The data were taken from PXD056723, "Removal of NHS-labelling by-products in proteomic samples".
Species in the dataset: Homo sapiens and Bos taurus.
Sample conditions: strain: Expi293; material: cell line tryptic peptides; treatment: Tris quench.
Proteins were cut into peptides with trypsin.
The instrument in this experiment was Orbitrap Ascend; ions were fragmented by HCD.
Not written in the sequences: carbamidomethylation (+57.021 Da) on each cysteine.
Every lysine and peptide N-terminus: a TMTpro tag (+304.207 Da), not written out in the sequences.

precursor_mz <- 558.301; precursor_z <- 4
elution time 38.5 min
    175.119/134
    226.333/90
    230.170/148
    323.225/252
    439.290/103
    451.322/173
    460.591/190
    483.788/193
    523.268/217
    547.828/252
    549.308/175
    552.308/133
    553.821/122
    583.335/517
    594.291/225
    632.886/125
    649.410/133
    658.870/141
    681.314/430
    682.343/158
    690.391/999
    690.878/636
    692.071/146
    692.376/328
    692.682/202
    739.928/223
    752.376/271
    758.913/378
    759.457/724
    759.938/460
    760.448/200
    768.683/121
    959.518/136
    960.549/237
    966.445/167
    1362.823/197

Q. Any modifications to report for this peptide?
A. Modifications to report: none.

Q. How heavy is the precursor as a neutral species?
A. 2229.175 Da, obtained as 4 × (m/z − 1.00728).

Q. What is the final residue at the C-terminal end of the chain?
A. The residue is arginine (R).

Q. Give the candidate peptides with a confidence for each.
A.
* RPLHSAQAVDVASASNFR (prob. 99%)

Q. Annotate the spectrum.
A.
  175.119 y1+
  460.591 b10+++
  483.788 b6++
  523.268 y4+
  547.828 b7++
  583.335 b8++
  594.291 y5+
  632.886 b9++
  690.391 b10++
  739.928 b11++
  752.376 y7+
  966.445 y9+